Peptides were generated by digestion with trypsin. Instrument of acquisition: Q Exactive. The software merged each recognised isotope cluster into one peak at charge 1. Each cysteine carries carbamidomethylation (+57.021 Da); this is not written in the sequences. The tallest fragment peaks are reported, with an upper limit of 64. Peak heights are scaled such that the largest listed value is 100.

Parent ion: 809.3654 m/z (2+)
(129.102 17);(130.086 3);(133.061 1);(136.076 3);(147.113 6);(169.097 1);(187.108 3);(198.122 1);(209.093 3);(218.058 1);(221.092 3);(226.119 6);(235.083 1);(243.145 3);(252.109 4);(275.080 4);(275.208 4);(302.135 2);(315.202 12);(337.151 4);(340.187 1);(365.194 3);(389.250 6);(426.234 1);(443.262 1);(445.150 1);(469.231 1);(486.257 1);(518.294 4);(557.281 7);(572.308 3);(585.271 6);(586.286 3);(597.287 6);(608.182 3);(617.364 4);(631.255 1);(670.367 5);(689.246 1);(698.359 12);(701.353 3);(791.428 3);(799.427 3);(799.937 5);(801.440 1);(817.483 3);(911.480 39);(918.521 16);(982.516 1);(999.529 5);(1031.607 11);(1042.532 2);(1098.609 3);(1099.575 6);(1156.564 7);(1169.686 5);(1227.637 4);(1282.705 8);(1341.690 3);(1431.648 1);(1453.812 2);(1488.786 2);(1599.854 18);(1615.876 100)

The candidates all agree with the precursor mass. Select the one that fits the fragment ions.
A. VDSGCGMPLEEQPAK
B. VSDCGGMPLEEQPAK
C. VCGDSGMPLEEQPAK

Option B. Counting the matched b and y ions gives 8 for A, 11 for B and 7 for C.

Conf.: 0.99
Assignments:
147.11 y1
315.20 y3
443.26 y4
572.31 y5
701.35 y6
911.48 y8
1042.53 y9
1156.56 y11
1431.65 y13
187.11 b2
302.14 b3
129.10 y1-H2O
130.09 y1-NH3
426.23 y4-NH3
169.10 b2-H2O
689.25 b7-H2O
275.08 int. CGG
340.19 int. PLE
469.23 int. PLEE
597.29 int. PLEEQ